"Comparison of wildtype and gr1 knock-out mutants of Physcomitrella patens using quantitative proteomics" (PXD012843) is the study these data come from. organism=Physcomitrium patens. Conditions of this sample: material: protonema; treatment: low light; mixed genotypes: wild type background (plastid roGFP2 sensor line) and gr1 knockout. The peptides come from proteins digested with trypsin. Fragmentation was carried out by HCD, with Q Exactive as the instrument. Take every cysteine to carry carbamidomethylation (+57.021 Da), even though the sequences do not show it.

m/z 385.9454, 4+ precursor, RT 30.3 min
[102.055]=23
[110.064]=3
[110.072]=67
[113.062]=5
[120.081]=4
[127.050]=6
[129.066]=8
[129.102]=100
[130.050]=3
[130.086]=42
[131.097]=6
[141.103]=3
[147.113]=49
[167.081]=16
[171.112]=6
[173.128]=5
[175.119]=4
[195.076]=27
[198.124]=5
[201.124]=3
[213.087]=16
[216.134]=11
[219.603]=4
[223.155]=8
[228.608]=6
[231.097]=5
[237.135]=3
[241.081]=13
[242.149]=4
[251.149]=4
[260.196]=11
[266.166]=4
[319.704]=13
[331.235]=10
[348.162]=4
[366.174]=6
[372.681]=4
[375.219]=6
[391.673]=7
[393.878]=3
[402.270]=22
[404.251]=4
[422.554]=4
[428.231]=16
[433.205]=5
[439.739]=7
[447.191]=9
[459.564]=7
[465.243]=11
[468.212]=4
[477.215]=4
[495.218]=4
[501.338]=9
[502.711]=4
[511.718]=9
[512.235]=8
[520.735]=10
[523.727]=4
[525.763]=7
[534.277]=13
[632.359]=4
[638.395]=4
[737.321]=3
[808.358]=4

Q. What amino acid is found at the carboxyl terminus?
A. The residue is lysine (K).

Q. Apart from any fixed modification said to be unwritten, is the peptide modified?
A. No, none.

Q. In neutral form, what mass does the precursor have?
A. Evaluating 4 × (m/z − 1.00728) gives 1539.752 Da.

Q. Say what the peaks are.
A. y1 +K at 147.113, y2 +I at 260.196, y3 +A at 331.235, y4 +A at 402.270, y5 +V at 501.338, y6 +H at 638.395, y6++ at 319.704, y10++ at 534.277, y12+++ +SK at 428.231, y1-H2O at 129.102, y1-NH3 at 130.086, y7-H2O++ at 375.219, y8-H2O++ at 439.739, y10-NH3++ at 525.763, b2-H2O at 241.081, b4-H2O++ at 228.608, b9-H2O++ at 511.718, a1 at 102.055, a2 at 231.097, internal VA at 171.112, internal SK-H2O at 198.124, internal SK at 216.134, internal HV at 237.135, internal VAA at 242.149, internal EHV at 366.174, internal EEHV at 495.218, imm H at 110.072

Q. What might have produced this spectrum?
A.
1) EESKGNEEHVAAIK: 99%

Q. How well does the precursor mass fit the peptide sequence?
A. Compared with the calculated m/z (385.9455), the error amounts to -0.3 ppm.